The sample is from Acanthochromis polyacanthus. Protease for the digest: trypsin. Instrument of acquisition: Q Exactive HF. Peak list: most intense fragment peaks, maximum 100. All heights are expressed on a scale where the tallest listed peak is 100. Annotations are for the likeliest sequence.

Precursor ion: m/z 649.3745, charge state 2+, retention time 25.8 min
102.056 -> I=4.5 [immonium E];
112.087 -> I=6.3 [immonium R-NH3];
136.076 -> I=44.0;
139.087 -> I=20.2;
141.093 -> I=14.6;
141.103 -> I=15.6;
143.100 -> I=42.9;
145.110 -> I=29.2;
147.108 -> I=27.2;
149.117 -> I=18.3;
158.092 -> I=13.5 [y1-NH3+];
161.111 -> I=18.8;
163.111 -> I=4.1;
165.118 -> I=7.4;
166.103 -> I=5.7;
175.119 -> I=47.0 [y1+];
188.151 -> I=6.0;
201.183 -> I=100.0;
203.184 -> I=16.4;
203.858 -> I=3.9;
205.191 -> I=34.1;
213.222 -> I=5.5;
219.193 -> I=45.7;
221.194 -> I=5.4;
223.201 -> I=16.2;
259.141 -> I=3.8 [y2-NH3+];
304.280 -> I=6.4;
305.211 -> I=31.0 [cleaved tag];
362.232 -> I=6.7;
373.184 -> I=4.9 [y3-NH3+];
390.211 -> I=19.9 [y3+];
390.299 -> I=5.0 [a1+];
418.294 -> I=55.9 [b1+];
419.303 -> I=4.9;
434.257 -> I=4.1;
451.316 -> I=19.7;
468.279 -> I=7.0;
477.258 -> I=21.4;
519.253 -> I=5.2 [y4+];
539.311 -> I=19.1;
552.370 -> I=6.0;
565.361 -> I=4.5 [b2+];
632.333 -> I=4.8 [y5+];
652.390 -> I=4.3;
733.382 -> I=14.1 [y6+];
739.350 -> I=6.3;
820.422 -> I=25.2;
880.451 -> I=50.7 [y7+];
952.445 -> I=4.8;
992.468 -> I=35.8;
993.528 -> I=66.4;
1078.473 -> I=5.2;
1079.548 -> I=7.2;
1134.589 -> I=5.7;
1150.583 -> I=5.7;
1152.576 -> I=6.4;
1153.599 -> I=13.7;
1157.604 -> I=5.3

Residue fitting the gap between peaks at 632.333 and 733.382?
Delta = 101.049; match: threonine (T) (residue mass 101.048).

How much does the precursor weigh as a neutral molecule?
With 1.00728 as the proton mass, (m/z − 1.00728) × 2 = 1296.734 Da.

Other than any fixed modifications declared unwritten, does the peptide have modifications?
Yes. The peptide carries the following: an iTRAQ 8-plex tag on the N-terminus.

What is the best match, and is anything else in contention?
[iTRAQ8plex]-IFTIENTR (confidence 99%)

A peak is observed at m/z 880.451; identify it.
At m/z 880.451: y7+, corresponding to the last 7 residues (FTIENTR), charge 1+.

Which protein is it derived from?
Cytoplasmic dynein 1 heavy chain 1 (A0A3Q1GM75), residues 715 to 722.

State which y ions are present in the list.
y1, y3, y4, y5, y6 and y7.

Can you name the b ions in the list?
b1 and b2.